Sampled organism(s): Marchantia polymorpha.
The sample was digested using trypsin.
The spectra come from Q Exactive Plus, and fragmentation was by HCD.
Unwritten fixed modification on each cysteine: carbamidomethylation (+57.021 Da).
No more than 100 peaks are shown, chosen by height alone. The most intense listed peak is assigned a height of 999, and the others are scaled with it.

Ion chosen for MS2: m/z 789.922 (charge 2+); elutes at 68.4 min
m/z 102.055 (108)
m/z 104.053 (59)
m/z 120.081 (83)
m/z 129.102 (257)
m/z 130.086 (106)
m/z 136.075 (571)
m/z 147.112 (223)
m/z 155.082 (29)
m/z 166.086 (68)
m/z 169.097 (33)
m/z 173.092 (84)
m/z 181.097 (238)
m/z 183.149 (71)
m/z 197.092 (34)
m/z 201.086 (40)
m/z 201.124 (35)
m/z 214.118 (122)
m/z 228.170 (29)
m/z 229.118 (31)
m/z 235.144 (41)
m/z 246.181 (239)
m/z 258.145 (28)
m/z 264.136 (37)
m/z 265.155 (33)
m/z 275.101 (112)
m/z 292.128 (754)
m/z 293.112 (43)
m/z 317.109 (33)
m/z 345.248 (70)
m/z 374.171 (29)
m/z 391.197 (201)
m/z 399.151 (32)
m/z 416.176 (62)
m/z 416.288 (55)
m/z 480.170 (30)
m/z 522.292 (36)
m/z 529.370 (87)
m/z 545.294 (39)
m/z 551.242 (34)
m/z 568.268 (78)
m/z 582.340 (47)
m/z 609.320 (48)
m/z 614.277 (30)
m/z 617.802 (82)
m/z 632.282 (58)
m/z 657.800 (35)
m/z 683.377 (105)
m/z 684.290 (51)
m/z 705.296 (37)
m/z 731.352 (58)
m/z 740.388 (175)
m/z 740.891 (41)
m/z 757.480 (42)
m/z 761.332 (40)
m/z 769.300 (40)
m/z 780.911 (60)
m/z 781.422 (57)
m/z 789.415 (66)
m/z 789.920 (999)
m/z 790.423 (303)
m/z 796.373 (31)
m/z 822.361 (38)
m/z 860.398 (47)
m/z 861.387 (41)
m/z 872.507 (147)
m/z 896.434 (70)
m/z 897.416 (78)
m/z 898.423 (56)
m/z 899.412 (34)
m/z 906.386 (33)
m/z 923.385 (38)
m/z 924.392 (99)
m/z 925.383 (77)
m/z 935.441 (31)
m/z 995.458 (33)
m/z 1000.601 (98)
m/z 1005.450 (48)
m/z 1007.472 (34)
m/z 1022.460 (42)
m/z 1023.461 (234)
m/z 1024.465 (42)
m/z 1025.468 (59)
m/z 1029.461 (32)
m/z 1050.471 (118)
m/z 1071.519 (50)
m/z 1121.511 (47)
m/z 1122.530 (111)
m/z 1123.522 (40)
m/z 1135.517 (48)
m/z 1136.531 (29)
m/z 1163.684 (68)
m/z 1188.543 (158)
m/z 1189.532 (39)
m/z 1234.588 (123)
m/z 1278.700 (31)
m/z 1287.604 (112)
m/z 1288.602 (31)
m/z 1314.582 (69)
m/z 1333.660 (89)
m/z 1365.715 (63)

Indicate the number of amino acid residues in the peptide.
14 residues in total.

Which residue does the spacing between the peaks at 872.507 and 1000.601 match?
The match is lysine (K): gap 128.094, residue mass 128.095.

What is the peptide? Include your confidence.
VNSDYKDLDIAVVK (0.99)

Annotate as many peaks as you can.
y1 (147.112), y2 (246.181), y3 (345.248), y4 (416.288), y5 (529.370), y7 (757.480), y8 (872.507), y9 (1000.601), y10(2+) (582.340), y11 (1278.700), y12 (1365.715), y13(2+) (740.388), b2 (214.118), b4 (416.176), b7 (822.361), b8 (935.441), b9 (1050.471), b11 (1234.588), b11(2+) (617.802), b12 (1333.660), y1-18 (129.102), y1-17 (130.086), y2-18 (228.170), b2-17 (197.092), b4-17 (399.151), parent-18(2+) (780.911), parent(2+) (789.920), int. NSD (317.109), int. NSDY (480.170), Y immonium (136.075), y13(2+) 13C (740.891), parent(2+) 13C (790.423)

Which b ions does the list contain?
b2, b4, b7, b8, b9, b11 and b12.